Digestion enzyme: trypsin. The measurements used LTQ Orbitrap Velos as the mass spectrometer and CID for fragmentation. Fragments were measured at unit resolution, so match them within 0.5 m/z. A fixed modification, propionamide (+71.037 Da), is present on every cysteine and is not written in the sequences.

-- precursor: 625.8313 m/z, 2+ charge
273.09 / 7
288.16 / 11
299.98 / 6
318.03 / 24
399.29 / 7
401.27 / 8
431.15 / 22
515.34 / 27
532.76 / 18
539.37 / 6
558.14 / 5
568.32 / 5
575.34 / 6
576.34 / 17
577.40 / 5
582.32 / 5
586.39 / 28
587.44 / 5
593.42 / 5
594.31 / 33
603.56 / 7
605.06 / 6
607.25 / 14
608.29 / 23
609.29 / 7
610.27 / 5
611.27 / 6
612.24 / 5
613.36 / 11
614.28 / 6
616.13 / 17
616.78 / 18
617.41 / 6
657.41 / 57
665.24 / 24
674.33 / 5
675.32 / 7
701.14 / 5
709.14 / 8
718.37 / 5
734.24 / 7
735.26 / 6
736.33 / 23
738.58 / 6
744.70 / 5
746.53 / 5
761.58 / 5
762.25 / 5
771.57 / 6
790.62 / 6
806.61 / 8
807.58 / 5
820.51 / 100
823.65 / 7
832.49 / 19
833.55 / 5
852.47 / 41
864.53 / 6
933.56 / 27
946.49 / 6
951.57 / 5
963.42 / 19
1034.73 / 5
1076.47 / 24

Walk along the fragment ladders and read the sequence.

Precursor (2+) at m/z 625.8313: neutral mass 1249.648 Da.

y ladder (C-terminus first), start = water + proton (19.018):
y2 288.16: +269.14 = tentatively L/I + R, order unknown
y3 401.27: +113.11 = L/I
y4 515.34: +114.07 = N
y5 586.39: +71.05 = A
y6 657.41: +71.02 = A
y7 820.51: +163.10 = Y
y8 933.56: +113.05 = L/I
MH+ minus the last y ion: 317.10 = tentatively M + W, order unknown

b series, read from the N-terminus, beginning at a proton (1.007):
b? 318.03: +317.02 = tentatively M + W, order unknown
b? 431.15: +113.12 = L/I
b? 594.31: +163.16 = Y
b? 665.24: +70.93 = A
b? 736.33: +71.09 = A
b? 963.42: +227.09 = tentatively A + R, or K/Q + V, or L/I + N, order unknown
b? 1076.47: +113.05 = L/I
Interval from the last b ion to the full peptide (MH+ less H2O): 156.17 = R

From these steps alone: [317.02 Da]LYAANLLR. Read L as L or I.

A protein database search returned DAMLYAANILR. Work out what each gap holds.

317.02: DAM, 317.105 by calculation
The peptide's calculated mass is 1249.649 Da.

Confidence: 99%
Identified fragments: 820.51 y(7), 657.41 y(6), 594.31 b(5), 586.39 y(5), 515.34 y(4), 933.56 y(8), 665.24 b(6), 318.03 b(3), 1076.47 b(10), 736.33 b(7), 431.15 b(4), 963.42 b(9), 532.76 y(9)²⁺, 616.78 parent-H2O²⁺, 576.34 b(5)-H2O, 288.16 y(2), 401.27 y(3), 946.49 b(9)-NH3, 587.44 y(5)+i, 718.37 b(7)-H2O, 577.40 b(5)-H2O+i